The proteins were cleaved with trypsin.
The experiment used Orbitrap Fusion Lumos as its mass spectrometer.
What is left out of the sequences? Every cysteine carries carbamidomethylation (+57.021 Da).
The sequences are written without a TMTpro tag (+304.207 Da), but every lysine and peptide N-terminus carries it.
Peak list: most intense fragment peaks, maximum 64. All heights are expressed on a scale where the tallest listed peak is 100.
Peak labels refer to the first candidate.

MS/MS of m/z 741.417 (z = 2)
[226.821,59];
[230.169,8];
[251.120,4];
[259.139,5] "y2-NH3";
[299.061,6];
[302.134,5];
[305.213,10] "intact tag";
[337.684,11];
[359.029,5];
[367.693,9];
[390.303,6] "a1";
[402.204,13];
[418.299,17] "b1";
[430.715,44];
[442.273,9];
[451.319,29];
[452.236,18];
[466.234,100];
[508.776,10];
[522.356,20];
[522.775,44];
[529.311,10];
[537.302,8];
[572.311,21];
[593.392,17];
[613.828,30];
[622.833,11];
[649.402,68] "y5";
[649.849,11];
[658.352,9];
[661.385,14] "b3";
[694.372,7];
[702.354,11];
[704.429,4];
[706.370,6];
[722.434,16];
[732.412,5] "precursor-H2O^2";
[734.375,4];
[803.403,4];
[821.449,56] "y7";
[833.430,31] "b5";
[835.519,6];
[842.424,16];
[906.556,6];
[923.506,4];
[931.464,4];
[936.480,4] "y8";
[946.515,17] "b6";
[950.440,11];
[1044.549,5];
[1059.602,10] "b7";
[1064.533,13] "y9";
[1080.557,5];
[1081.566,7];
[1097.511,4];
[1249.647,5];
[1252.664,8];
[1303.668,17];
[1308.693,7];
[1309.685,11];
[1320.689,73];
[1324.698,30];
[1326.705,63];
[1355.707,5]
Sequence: LQDGDLLFTR
ID confidence: high, 99%
Modifications: only the fixed ones; Molecular formula: C60[13C]7H109N15[15N]2O20; Cleavages seen: 6 of 9; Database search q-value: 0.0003; Observed mass: 1480.819 Da; Stretches of unproven order: G4-D5, F8-R10
Probable second peptide in the scan: TMHEGALVTAAIEAAK, charge 3, m/z 741.09; its peaks: 451.319 [y1]; 522.356 [y2]; 537.302 [b2]; 593.392 [y3]; 722.434 [y4]; 803.403 [b4]; 835.519 [y5]; 906.556 [y6]; 931.464 [b6]; 1044.549 [b7]